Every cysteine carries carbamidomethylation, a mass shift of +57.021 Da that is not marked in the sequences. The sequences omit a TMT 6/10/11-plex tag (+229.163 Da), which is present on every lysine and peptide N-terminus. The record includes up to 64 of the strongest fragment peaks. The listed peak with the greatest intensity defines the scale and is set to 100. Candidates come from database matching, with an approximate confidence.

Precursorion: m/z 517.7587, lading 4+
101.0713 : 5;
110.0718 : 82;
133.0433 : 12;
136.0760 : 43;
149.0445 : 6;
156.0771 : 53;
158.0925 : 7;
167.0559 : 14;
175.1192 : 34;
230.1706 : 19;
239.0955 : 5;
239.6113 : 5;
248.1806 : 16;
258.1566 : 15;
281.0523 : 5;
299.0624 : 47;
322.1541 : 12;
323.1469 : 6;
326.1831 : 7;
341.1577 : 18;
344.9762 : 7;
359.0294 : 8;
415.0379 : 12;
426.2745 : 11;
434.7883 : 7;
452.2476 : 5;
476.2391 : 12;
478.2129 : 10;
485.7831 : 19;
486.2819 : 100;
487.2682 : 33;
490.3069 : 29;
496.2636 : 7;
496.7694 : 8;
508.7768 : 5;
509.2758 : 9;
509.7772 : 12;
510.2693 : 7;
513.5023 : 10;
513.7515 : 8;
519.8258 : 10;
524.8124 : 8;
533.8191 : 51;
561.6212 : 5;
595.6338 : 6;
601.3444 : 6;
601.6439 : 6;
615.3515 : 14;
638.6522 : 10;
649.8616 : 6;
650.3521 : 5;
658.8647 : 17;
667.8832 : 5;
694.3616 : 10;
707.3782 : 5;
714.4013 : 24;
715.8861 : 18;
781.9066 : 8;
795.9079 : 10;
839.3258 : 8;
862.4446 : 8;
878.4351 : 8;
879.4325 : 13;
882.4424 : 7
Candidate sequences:
1. KYTQSYSNCHGQH	0.99
Modified residues: only the fixed ones
Formula: C83[13C]8H136N24[15N]2O27S
Calculated mass: 2066.9998 Da
Intensity explained: 46%
Bonds covered: 10 of 12
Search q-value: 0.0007
Measured neutral mass: 2067.006 Da
Assigned peaks:
101.0713  imm. Q
110.0718  imm. H
133.0433  imm. C(cam)
136.0760  imm. Y
156.0771  y1
230.1706  tag ion
239.6113  y4++
323.1469  y3-H2O
341.1577  y3
426.2745  b3++
478.2129  y4
490.3069  b4++
513.5023  p-NH3++++
513.7515  p-NH3++++ iso1
524.8124  b5-H2O++
533.8191  b5++
595.6338  b11+++
615.3515  b6++
649.8616  b7-H2O++
650.3521  b7-NH3++
658.8647  b7++
707.3782  b8-NH3++
715.8861  b8++
795.9079  b9++
839.3258  y7

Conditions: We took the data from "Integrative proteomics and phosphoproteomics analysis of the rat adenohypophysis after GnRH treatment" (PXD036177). The biological source of the sample is Rattus norvegicus. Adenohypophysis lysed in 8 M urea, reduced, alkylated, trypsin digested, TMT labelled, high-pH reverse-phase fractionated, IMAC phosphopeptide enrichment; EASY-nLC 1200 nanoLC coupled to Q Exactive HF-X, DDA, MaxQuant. Sample conditions: material: adenohypophysis; multiplexed conditions: negative control and GnRH (gonadorelin) treated. Proteolysis: trypsin. Fragmentation used: HCD.